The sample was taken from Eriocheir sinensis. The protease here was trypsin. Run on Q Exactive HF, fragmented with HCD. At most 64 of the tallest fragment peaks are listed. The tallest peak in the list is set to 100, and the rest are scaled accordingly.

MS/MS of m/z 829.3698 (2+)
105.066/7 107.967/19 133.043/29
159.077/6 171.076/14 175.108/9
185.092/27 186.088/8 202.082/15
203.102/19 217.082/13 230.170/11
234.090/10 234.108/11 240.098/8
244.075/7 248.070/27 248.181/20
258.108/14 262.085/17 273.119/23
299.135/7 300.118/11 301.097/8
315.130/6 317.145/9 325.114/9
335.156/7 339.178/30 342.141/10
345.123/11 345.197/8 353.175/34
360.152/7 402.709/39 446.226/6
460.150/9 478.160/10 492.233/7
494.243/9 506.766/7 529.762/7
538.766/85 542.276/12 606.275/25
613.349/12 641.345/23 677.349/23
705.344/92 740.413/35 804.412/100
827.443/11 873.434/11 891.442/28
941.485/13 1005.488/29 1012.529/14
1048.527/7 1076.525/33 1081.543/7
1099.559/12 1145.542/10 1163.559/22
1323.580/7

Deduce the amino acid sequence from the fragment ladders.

The precursor at m/z 829.3698, charge 2+, has a neutral mass of 1656.725 Da.

Here is the b series, read from the N-terminus and starting from a proton (1.007):
b1 345.197: +344.190 = D with the terminal +229.16
b2 492.233: +147.036 = M(+15.99)
b3 606.275: +114.042 = N
b4 705.344: +99.069 = V
b5 804.412: +99.068 = V
b6 891.442: +87.030 = S
b7 1005.488: +114.046 = N
b8 1076.525: +71.037 = A
b9 1163.559: +87.034 = S
b10 1323.580: +160.021 = C(+57.02)
From the last b ion up to MH+ less water: 316.14 = a gap that fits C(+57.02) + R (order open)

Putting the steps together: [+229.1629]-DM[+15.9949]NVVSNASC[+57.0215][316.14 Da]. This is not a full sequence.

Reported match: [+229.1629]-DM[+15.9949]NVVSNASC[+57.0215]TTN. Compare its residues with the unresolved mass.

316.14: TTN, 316.138 by calculation
Whole peptide: calculated 1656.729 Da, measured 1656.725.

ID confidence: very strong, 99%
Explained peaks: imm C(cam) = 133.043; y(2)-NH3 = 217.082; tag ion = 230.170; y(2) = 234.108; int SNA = 273.119; y(3)-H2O = 317.145; y(3) = 335.156; b(1) = 345.197; int SNAS = 360.152; y(4)-NH3 = 478.160; b(2) = 492.233; b(3)-CH4SO = 542.276; b(3) = 606.275; b(4)-CH4SO = 641.345; a(4) = 677.349; b(4) = 705.344; b(5)-CH4SO = 740.413; b(5) = 804.412; b(6)-CH4SO = 827.443; b(6)-H2O = 873.434; b(6) = 891.442; b(7)-CH4SO = 941.485; b(7) = 1005.488; b(8)-CH4SO = 1012.529; a(8) = 1048.527; b(8) = 1076.525; b(9)-CH4SO = 1099.559; b(9)-H2O = 1145.542; b(9) = 1163.559; b(10) = 1323.580